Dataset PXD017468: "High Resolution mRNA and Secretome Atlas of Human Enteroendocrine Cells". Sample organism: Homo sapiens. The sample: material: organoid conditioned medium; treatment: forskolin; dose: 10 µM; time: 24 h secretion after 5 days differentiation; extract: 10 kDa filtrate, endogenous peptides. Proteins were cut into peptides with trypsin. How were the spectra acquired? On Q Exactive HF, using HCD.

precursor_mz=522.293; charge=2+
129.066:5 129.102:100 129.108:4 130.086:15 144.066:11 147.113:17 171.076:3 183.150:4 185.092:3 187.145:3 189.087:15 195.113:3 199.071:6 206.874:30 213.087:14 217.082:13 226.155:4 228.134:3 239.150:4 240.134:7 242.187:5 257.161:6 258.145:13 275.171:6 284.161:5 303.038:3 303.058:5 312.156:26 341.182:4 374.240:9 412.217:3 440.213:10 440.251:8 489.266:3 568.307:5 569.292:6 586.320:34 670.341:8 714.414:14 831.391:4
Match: DTIKPDVQK
Match confidence: 99%
Not ruled out: none
Mods: none
Elemental formula: C45H78N12O16
Calculated mass: 1042.5659 Da
Share of listed intensity explained: 79%
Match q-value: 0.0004
Protein match: Peroxiredoxin-1 (PRDX1, Q06830)
Taxon: Homo sapiens
Observed mass: 1042.571 Da
Cleavage: one end was not made by the enzyme
Order taken from the database: D1-T2
Peak assignments:
  147.11 y1
  275.17 y2
  374.24 y3
  489.27 y4
  586.32 y5
  714.41 y6
  217.08 b2
  670.34 b6
  129.10 y1-H2O
  130.09 y1-NH3
  257.16 y2-H2O
  258.15 y2-NH3
  568.31 y5-H2O
  569.29 y5-NH3
  199.07 b2-H2O
  312.16 b3-H2O
  440.25 b4-H2O
  189.09 a2
  185.09 int PD-CO
  213.09 int PD
  226.16 int KP
  228.13 int VQ
  242.19 int IK
  341.18 int KPD
  440.21 int PDVQ